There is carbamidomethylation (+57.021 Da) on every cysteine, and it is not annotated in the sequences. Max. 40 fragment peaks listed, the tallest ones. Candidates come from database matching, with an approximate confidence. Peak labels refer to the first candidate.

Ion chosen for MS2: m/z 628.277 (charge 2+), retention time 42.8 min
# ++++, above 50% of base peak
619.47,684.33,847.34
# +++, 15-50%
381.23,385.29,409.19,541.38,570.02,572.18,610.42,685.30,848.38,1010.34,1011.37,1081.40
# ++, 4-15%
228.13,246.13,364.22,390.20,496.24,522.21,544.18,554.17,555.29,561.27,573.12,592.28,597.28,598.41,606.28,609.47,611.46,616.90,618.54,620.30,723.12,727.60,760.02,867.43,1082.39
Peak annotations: 496.24 y4, 597.28 y5 +T, 684.33 y6 +S, 847.34 y7 +Y, 1010.34 y8 +Y, 1081.40 y9 +A, 541.38 y9²⁺, 246.13 b3 +SSA, 409.19 b4 +Y, 572.18 b5 +Y, 228.13 b3-H2O, 554.17 b5-H2O, 381.23 a4, 544.18 a5, 619.47 precursor-H2O²⁺, 555.29 b5-H2O M+1, 573.12 b5 M+1, 685.30 y6 M+1, 848.38 y7 M+1, 1011.37 y8 M+1, 1082.39 y9 M+1
Suggested sequence: SSAYYSTYDAK [99%]
Elemental formula: C56H78N12O21
Calculated monoisotopic mass: 1254.5404 Da
Explained intensity: 73%
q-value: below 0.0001
Observed mass: 1254.539 Da

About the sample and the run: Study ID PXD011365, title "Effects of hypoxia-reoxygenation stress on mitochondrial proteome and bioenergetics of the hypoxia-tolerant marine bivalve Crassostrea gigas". Sample species: Magallana gigas. The study asks how hypoxia-reoxygenation stress changes mitochondrial function and the mitochondrial proteome and phosphoproteome of the hypoxia-tolerant Pacific oyster. Gill mitochondria from oysters exposed to normoxia (control), 24 h hypoxia, or hypoxia followed by 1 h reoxygenation were analysed. Total mitochondrial proteome (n=3 per condition) and phosphoprotein-enriched fractions (n=5 per condition) were measured. Experimental condition: material: gill mitochondria; extract: phosphoprotein-enriched mitochondrial proteins. Proteins were proteolysed with trypsin. Ion dissociation was performed by CID. MS2 resolution: low (0.5 m/z tolerance).